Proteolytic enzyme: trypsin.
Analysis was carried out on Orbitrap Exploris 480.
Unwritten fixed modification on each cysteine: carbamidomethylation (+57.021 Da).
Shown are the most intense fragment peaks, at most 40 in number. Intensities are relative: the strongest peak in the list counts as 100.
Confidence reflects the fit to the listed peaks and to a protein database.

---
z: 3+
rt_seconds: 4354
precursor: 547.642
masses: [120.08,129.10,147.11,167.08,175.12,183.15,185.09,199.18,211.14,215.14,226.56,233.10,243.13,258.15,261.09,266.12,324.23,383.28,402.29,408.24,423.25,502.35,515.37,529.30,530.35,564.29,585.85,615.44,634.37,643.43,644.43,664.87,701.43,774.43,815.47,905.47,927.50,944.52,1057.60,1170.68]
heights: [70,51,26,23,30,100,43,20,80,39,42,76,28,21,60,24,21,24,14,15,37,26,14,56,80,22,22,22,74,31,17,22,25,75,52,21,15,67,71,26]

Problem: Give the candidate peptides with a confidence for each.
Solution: EMLPLLENGELVKR
Match confidence: 90%
Other candidates: none close

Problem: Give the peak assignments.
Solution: 175.12 -> y1; 233.10 -> a2; 261.09 -> b2; 324.23 -> int LPL; 402.29 -> y3; 408.24 -> y7++; 423.25 -> y11+++; 515.37 -> y4; 529.30 -> y9++; 585.85 -> y10++; 634.37 -> y11++; 701.43 -> y6; 815.47 -> y7; 927.50 -> y8-NH3; 944.52 -> y8; 1057.60 -> y9; 1170.68 -> y10